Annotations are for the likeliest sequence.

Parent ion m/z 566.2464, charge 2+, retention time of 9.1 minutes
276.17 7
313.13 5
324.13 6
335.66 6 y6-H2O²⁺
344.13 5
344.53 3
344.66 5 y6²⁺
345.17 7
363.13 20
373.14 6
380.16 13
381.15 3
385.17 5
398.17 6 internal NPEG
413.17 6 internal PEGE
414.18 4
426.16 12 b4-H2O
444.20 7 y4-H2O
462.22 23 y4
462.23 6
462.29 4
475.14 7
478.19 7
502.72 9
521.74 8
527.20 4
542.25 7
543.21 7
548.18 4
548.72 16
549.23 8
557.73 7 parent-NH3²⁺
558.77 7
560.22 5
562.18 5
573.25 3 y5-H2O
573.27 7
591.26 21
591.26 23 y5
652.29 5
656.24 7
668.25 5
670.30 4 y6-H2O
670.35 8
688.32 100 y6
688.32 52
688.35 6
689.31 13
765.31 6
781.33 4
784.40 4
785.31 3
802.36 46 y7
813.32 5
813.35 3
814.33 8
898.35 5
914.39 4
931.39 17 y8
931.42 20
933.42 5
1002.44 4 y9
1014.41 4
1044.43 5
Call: EAENPEGEEK
Confidence in the match: 99%
Alternatives: none
Molecular formula: C45H70N12O22; Theoretical neutral mass: 1130.4728 Da; Share of listed intensity explained: 41%; Backbone bonds with an ion: 6 of 9; Source protein: Hepatoma-derived growth factor (HDGF, P51858); Protein positions: 171-180; Species: Homo sapiens

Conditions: The origin of the sample is Homo sapiens. Experimental condition: strain: HEK293T; material: cell lysate; extract: TiO2 phosphopeptide enrichment; genotype: GFP only (control). The proteins had been digested by trypsin.